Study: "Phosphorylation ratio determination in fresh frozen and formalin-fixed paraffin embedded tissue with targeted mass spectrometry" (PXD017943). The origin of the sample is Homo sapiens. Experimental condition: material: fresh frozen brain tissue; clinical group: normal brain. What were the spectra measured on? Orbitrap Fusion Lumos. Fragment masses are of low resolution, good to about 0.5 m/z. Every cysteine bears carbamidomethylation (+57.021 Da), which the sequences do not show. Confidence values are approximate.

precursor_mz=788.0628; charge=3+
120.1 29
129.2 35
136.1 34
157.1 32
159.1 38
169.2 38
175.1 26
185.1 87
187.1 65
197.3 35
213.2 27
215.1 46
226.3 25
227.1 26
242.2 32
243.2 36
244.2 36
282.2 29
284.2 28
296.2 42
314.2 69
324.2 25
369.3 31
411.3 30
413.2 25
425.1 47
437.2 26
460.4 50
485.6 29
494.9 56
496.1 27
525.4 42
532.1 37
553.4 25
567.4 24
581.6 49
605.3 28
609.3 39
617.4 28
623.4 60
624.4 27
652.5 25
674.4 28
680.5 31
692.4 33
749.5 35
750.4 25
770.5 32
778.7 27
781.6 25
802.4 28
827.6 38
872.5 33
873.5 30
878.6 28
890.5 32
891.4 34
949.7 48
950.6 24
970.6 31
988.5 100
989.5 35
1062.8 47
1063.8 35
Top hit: LAEPVVATPALVAAAPTS(ph)PDHSPA, probability 90%
Modifications: phosphorylation on S18 | Error: +2.0 ppm | Organism: Homo sapiens | Neutral mass: 2361.167 Da | Stretches of unproven order: L1-A2, P4-V6, T17-S18, P19-S22, P23-A24
Fragment annotation: 157.1 a2; 169.2 y2-H2O; 185.1 b2; 187.1 y2; 314.2 b3; 411.3 y4 or b4; 494.9 y9++; 581.6 b12++; 605.3 y6-H2O; 609.3 b6; 623.4 y6; 624.4 y6 isotope; 652.5 b14++ or a7; 680.5 b7; 692.4 y7-H3PO4; 781.6 b8; 878.6 b9; 890.5 y9-H3PO4; 891.4 y8; 949.7 b10; 950.6 b10 isotope; 988.5 y9; 989.5 y9 isotope; 1062.8 b11; 1063.8 b11 isotope